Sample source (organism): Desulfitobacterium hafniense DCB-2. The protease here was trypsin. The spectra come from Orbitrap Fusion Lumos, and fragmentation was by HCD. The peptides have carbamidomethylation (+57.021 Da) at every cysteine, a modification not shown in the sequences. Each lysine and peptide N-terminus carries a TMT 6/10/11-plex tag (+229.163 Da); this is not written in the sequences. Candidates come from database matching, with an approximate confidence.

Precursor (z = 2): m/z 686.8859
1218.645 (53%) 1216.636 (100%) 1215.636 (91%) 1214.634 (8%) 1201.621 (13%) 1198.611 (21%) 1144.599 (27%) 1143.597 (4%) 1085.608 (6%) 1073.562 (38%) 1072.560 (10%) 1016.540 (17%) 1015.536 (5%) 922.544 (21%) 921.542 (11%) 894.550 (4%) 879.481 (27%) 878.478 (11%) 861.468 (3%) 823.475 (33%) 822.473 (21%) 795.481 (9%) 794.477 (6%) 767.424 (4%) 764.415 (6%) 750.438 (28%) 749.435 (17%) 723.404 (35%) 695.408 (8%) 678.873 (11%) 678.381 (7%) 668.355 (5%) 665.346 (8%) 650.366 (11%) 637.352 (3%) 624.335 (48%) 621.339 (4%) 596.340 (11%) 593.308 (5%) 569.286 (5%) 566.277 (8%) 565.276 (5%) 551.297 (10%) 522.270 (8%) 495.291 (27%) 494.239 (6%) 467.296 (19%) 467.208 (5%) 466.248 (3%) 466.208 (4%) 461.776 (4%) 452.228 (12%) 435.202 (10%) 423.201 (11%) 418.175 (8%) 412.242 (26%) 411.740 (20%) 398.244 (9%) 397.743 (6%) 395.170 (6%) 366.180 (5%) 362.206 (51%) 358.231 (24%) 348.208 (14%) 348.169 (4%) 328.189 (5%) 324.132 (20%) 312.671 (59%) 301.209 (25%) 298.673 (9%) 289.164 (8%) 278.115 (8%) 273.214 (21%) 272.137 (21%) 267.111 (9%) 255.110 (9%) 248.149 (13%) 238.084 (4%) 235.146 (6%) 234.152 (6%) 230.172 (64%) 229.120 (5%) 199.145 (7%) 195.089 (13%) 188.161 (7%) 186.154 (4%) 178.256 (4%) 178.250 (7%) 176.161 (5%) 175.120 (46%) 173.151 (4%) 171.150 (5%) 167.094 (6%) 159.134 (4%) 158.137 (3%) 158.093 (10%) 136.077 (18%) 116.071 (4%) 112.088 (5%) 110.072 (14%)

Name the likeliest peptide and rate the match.
AGHEVVVYNR
Match confidence: almost certain

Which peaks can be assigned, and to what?
175.120 is y1, 289.164 is y2, 452.228 is y3, 551.297 is y4, 650.366 is y5, 749.435 is y6, 878.478 is y7, 1015.536 is y8, 1072.560 is y9, 301.209 is b1, 358.231 is b2, 495.291 is b3, 624.335 is b4, 723.404 is b5, 362.206 is b5^2, 822.473 is b6, 411.740 is b6^2, 921.542 is b7, 158.093 is y1-NH3, 272.137 is y2-NH3, 435.202 is y3-NH3, 273.214 is a1, 467.296 is a3, 596.340 is a4, 695.408 is a5, 794.477 is a6, 324.132 is internal GHE, 328.189 is internal EVV, 348.169 is internal HEV-H2O, 366.180 is internal HEV, 423.201 is internal GHEV, 110.072 is Imm-H, 112.088 is Imm-R-NH3, 136.077 is Imm-Y, 230.172 is cleaved tag